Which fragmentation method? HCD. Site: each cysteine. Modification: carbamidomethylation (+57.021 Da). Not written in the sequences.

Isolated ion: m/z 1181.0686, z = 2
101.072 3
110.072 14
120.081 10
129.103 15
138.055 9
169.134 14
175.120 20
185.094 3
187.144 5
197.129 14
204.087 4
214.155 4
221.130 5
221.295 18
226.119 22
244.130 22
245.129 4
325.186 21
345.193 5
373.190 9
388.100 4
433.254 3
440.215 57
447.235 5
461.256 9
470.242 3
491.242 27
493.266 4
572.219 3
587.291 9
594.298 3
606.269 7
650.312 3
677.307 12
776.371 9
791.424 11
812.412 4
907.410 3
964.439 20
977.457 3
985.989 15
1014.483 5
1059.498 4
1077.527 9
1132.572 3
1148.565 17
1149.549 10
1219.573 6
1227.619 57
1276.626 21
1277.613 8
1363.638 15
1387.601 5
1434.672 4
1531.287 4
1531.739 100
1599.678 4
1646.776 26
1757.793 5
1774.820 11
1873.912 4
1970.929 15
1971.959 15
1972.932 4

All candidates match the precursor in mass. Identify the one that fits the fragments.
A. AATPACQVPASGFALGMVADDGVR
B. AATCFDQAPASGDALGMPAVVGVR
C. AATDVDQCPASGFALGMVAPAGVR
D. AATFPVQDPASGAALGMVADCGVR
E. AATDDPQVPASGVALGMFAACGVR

(D)
b and y ions matched to peaks: 3 for A, 3 for B, 3 for C, 21 for D and 4 for E.

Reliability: firm
Matched peaks:
ion	m/z
imm Q	101.072
imm F	120.081
PV-CO internal	169.134
y1	175.120
PV internal	197.129
b3-H2O	226.119
b3	244.130
FP internal	245.129
PVQ internal	325.186
b4-H2O	373.190
PVQD internal	440.215
b5-H2O	470.242
y4	491.242
y5	606.269
y6	677.307
y7	776.371
y8	907.410
y9	964.439
y20-NH3^2	977.457
y20^2	985.989
y21^2	1059.498
y10	1077.527
y11	1148.565
y12	1219.573
y13	1276.626
y14	1363.638
y15	1434.672
y16	1531.739
y17	1646.776
y18-NH3	1757.793
y18	1774.820
y19	1873.912
y20	1970.929